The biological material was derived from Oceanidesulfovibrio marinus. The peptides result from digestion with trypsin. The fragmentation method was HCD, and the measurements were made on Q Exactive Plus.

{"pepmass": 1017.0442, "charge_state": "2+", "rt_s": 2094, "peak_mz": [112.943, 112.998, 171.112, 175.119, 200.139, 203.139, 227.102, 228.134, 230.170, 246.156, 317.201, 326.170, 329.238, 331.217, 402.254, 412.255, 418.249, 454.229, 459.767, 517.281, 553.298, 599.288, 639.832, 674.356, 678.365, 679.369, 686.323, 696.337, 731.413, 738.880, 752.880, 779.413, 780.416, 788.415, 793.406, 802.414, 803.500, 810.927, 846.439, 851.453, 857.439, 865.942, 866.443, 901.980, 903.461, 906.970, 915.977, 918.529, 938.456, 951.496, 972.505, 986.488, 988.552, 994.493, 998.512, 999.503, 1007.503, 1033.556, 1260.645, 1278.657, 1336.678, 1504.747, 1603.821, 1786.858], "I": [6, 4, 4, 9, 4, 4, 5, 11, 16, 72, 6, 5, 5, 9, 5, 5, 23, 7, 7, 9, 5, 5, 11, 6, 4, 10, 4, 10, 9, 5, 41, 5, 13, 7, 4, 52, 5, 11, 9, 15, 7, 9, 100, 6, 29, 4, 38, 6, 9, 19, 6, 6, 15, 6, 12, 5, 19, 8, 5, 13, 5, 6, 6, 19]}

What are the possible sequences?
(tmt)-TK(tmt)DDDTGSPEVQVAL
Match probability: 0.99

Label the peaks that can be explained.
ion	m/z
int. VA	171.112
int. VQ-CO	200.139
y2	203.139
int. PE	227.102
int. VQ	228.134
whole tag	230.170
int. PEV	326.170
b1	331.217
y4-H2O	412.255
int. PEVQ	454.229
int. PEVQV	553.298
b8²⁺	639.832
b10²⁺	752.880
b11-H2O²⁺	793.406
b11²⁺	802.414
b3	803.500
b12-H2O²⁺	857.439
b12²⁺	866.443
b13-H2O²⁺	906.970
b13²⁺	915.977
b4	918.529
b14²⁺	951.496
b5	1033.556
b8-H2O	1260.645
b8	1278.657
b10	1504.747
b11	1603.821